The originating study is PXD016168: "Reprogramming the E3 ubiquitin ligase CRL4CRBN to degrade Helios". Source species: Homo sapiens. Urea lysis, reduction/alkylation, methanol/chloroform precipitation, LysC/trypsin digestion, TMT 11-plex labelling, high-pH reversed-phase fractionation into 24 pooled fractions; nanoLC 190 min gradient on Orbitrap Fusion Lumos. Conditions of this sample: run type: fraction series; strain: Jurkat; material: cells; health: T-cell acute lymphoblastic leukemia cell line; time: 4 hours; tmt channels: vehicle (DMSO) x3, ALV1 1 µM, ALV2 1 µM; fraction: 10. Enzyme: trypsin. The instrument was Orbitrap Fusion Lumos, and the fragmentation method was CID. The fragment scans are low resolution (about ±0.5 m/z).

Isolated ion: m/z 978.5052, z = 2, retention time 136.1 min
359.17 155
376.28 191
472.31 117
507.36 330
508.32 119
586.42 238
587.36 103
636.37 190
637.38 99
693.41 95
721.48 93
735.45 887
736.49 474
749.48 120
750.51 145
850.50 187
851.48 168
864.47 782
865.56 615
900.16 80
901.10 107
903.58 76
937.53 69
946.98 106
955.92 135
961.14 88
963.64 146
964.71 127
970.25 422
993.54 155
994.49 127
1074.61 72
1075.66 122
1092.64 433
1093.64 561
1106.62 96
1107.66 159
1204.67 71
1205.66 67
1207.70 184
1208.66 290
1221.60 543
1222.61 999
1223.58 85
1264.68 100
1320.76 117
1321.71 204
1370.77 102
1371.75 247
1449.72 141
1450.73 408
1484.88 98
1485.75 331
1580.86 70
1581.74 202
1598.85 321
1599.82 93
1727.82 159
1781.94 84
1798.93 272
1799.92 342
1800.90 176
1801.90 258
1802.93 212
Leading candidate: [TMT6plex]-ELNYDELDVEMK[TMT6plex]
Probability: 0.99
Alternatives: nothing close
Molecular formula: C80[13C]8H140N16[15N]2O29S; Matched intensity: 45%; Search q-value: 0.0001; Neutral mass: 1954.996 Da; Order not fixed by the main ion series: none
Fragment matches:
359.17 155 b1
376.28 191 y1
472.31 117 b2
507.36 330 y2
508.32 119 y2 isotope
586.42 238 b3
587.36 103 b3 isotope
636.37 190 y3
637.38 99 y3 isotope
693.41 95 unassigned
721.48 93 a4
735.45 887 y4
736.49 474 y4 isotope
749.48 120 b4
750.51 145 unassigned
850.50 187 y5
851.48 168 unassigned
864.47 782 b5
865.56 615 unassigned
900.16 80 unassigned
901.10 107 unassigned
903.58 76 unassigned
937.53 69 unassigned
946.98 106 unassigned
955.92 135 unassigned
961.14 88 unassigned
963.64 146 y6
964.71 127 unassigned
970.25 422 unassigned
993.54 155 b6
994.49 127 unassigned
1074.61 72 y7-H2O
1075.66 122 y7-NH3
1092.64 433 y7
1093.64 561 unassigned
1106.62 96 b7
1107.66 159 unassigned
1204.67 71 b8-NH3
1205.66 67 b8-NH3 isotope
1207.70 184 y8
1208.66 290 unassigned
1221.60 543 b8
1222.61 999 unassigned
1223.58 85 unassigned
1264.68 100 unassigned
1320.76 117 b9
1321.71 204 unassigned
1370.77 102 y9
1371.75 247 unassigned
1449.72 141 b10
1450.73 408 unassigned
1484.88 98 y10
1485.75 331 unassigned
1580.86 70 unassigned
1581.74 202 unassigned
1598.85 321 unassigned
1599.82 93 unassigned
1727.82 159 unassigned
1781.94 84 unassigned
1798.93 272 unassigned
1799.92 342 unassigned
1800.90 176 unassigned
1801.90 258 unassigned
1802.93 212 unassigned